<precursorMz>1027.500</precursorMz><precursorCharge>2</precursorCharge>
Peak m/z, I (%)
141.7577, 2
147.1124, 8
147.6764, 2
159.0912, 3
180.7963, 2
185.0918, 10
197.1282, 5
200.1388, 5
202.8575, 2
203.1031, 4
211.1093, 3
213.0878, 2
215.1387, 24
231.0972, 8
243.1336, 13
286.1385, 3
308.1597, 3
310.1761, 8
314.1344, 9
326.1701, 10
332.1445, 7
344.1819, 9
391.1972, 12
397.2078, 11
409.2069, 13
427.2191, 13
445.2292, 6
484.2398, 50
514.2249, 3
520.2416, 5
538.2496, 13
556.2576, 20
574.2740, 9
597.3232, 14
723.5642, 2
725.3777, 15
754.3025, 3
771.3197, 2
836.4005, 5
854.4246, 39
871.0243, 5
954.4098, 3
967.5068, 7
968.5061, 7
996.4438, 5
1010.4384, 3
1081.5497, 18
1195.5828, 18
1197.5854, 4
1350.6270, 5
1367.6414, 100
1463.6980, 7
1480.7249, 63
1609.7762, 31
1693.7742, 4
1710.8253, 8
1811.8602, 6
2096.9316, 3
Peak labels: y1 147.1124, y2 310.1761, y3 397.2078, y4 484.2398, y5 597.3232, y6 725.3777, y7 854.4246, y8 967.5068, y9 1081.5497, y10 1195.5828, y11 1367.6414, y12 1480.7249, y13 1609.7762, y14 1710.8253, y15 1811.8602, b2 243.1336, b3 344.1819, b4 445.2292, b5 574.2740, y11-NH3 1350.6270, y12-NH3 1463.6980, b3-H2O 326.1701, b4-H2O 427.2191, b5-H2O 556.2576, a2 215.1387, int TT-H2O 185.0918, int TT 203.1031, int TE-H2O 213.0878, int TE 231.0972, int ID(+57.02) 286.1385, int TTE-H2O 314.1344, int TTE 332.1445, int ID(+57.02)NN 514.2249, y8 isotope 968.5061
Best candidate: ELTTEID(+57.02)NNIEQISSYK, highly likely, 90%
Modified residues: carbamidomethylation on D7
Molecular formula: C87H140N22O35
Theoretical neutral mass: 2052.9851 Da
Intensity explained: 84%
Bond coverage: 15 of 16
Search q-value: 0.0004
Source protein: Keratin, type I cytoskeletal 10 (KRT10, P13645)
Residues: 346-362
Protein's organism: Homo sapiens
Neutral mass: 2052.985 Da
Residues the ladder does not order: E1-L2

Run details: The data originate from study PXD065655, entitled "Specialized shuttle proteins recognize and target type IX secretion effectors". The sample is from Flavobacterium johnsoniae. Sample conditions: strain: CJ1827 (streptomycin-resistant derivative of ATCC 17061); material: cell lysate; medium: Casitone Yeast Extract (CYE); extract: anti-GFP co-immunoprecipitation after DSSO cross-linking. enzyme=trypsin. Tandem mass spectra were obtained on Q Exactive Plus. Multiply charged fragments may be listed at their singly charged m/z, since the data were charge-deconvoluted.